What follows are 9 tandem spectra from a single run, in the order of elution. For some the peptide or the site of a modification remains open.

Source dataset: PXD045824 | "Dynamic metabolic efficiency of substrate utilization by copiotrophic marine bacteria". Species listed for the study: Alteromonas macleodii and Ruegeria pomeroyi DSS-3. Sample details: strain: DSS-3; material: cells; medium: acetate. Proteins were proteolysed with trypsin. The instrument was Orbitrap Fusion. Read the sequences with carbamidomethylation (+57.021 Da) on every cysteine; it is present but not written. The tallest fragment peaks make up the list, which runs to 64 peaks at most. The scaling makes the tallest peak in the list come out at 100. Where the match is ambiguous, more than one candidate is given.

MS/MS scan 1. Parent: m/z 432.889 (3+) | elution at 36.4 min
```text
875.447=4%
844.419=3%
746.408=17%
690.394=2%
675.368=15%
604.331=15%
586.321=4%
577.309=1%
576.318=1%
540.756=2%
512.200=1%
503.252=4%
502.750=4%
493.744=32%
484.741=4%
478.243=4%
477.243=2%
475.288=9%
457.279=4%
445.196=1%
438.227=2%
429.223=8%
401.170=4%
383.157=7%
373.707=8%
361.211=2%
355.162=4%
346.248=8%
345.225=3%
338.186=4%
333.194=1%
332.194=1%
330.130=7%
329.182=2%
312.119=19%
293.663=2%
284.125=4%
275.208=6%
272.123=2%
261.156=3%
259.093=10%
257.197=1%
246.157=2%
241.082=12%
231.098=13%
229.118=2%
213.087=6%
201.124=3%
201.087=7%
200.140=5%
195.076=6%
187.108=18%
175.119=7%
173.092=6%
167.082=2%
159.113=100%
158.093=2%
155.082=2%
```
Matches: no confident match
Precursor neutral mass: 1295.645 Da

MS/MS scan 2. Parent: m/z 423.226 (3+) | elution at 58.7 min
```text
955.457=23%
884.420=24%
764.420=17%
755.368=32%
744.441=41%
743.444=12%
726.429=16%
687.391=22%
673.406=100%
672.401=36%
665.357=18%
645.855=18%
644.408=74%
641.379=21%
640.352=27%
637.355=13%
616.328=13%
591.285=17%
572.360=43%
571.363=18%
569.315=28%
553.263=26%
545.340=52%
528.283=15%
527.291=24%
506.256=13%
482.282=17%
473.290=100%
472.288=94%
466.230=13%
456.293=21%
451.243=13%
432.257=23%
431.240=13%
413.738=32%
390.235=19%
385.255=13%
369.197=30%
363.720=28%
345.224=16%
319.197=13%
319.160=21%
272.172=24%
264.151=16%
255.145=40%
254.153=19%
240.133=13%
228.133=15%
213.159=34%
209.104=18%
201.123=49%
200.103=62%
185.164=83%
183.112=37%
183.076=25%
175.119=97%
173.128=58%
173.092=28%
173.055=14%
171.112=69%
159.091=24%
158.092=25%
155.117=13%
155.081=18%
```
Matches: none found
Precursor neutral mass: 1266.656 Da
Some peaks fit a peptide that may have been co-isolated: VLVAEDASLGHR, charge 3, m/z 422.90; its peaks: y1+ = 175.119; b2+ = 213.159; y3+ = 369.197; y4+ = 482.282; y5+ = 569.315; y6+ = 640.352; y8+ = 884.420; y9+ = 955.457

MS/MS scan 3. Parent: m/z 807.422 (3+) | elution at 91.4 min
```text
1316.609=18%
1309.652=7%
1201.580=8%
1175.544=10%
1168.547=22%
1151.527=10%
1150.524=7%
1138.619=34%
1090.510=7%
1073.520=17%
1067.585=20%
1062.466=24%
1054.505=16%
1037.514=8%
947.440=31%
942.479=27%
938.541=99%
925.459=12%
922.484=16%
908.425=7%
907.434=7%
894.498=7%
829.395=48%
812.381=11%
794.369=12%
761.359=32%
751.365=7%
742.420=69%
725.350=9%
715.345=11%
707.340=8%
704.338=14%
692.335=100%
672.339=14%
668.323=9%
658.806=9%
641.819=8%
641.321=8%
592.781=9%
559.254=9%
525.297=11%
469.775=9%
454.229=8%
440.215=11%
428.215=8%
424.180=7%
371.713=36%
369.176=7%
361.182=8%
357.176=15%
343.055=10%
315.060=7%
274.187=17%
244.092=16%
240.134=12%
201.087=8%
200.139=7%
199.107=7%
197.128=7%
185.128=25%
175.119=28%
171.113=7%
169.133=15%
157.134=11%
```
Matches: unassigned
Precursor neutral mass: 2419.244 Da

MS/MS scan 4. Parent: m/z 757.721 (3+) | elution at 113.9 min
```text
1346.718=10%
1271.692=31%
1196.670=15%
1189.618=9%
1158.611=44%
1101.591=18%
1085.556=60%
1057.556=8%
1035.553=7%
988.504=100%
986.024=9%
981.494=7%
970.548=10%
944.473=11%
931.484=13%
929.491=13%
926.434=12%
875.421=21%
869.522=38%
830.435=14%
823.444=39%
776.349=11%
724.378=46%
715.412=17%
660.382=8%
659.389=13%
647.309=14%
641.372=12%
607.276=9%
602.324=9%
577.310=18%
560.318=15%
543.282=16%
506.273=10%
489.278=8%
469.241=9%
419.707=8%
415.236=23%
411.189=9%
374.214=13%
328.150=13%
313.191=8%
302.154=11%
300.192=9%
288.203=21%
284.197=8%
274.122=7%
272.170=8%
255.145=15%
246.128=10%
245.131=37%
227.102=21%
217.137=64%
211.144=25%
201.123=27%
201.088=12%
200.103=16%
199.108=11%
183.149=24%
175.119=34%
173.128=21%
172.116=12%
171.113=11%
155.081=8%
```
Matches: unassigned
Precursor neutral mass: 2270.141 Da
Some peaks fit a peptide that may have been co-isolated: AAGAEFLHEPQANIVFASFPR, charge 3, m/z 758.05; its peaks: y1+ = 175.119; b3+ = 200.103; y2+ = 272.170; y4+ = 506.273; y5+ = 577.310; y6+ = 724.378; y7+ = 823.444; b9+ = 926.434; y12+ = 1346.718

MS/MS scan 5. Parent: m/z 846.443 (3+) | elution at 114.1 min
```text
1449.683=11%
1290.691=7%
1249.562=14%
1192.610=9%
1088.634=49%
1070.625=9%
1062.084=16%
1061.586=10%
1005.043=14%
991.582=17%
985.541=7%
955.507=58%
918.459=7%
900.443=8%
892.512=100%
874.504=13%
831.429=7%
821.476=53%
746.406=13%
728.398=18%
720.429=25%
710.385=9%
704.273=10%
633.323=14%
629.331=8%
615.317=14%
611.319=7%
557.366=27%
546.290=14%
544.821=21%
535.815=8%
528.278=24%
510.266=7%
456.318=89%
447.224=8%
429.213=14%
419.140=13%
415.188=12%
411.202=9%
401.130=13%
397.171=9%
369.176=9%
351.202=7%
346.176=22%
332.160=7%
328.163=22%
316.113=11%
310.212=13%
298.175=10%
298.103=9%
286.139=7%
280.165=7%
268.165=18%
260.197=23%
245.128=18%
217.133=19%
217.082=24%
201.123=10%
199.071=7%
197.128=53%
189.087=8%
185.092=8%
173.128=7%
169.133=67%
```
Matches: no peptide assigned
Precursor neutral mass: 2536.307 Da
Some peaks fit a peptide that may have been co-isolated: LSPFTTVNGISESDPVATYTPVIK, charge 3, m/z 846.11; its peaks: b2+ = 201.123; y2+ = 260.197; b3+ = 298.175; y4+ = 456.318; b5+ = 546.290; y5+ = 557.366; y6+ = 720.429; b7+ = 746.406; y7+ = 821.476; y8+ = 892.512; y9+ = 991.582; y10+ = 1088.634; y12+ = 1290.691

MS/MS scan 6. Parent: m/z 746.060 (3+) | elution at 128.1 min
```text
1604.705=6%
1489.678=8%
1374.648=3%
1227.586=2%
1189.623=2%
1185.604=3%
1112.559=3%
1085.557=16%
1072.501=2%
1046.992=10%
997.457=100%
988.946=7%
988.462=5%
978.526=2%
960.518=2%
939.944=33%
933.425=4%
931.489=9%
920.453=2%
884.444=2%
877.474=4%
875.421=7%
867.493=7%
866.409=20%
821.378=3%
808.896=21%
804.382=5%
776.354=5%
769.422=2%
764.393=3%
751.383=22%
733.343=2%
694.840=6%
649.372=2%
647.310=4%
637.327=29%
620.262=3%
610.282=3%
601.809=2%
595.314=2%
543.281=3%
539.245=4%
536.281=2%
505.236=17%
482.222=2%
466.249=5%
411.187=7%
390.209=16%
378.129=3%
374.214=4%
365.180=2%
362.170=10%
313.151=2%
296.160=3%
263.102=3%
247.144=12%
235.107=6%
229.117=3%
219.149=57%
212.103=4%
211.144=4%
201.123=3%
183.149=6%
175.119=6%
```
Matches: unassigned
Precursor neutral mass: 2235.158 Da

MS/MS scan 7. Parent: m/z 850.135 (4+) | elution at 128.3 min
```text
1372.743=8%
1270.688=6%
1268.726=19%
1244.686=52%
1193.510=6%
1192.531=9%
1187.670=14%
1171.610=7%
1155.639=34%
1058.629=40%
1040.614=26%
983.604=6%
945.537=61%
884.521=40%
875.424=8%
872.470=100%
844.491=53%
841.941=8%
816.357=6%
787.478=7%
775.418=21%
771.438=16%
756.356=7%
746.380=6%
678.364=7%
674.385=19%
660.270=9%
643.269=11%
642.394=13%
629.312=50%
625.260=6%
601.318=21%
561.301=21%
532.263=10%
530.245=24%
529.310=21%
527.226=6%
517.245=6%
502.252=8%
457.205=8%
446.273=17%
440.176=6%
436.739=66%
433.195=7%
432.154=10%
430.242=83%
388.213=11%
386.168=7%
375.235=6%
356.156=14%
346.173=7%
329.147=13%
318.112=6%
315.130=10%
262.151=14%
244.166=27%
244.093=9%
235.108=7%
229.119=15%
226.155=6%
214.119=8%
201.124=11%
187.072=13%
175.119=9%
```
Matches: no confident match
Precursor neutral mass: 3396.511 Da

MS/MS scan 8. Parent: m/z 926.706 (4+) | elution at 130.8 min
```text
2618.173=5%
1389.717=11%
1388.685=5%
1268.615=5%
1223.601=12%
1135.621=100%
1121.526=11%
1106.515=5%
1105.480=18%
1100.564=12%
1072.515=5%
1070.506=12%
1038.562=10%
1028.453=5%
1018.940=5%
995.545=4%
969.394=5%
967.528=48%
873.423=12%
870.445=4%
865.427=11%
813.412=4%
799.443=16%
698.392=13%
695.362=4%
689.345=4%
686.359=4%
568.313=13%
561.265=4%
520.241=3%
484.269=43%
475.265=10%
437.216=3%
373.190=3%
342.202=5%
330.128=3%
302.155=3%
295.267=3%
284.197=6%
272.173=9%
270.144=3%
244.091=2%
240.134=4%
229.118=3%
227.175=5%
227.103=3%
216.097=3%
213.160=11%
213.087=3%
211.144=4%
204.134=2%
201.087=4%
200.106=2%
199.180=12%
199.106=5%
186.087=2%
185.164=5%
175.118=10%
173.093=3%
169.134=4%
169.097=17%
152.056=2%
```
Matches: not identified
Precursor neutral mass: 3702.795 Da

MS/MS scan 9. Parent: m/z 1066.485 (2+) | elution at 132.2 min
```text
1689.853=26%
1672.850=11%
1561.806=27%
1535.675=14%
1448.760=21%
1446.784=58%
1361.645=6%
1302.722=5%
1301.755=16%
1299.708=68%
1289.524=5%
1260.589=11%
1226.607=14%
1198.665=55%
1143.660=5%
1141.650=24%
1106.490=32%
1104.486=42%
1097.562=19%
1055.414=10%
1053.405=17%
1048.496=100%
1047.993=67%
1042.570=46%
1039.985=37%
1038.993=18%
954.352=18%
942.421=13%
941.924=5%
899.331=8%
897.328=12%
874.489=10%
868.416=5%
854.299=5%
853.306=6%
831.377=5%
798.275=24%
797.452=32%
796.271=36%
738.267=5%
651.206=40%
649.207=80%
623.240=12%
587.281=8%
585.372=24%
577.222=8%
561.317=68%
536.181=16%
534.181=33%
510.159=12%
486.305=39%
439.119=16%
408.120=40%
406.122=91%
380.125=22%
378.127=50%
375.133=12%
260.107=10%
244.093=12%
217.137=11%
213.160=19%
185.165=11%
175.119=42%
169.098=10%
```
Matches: unknown
Precursor neutral mass: 2130.955 Da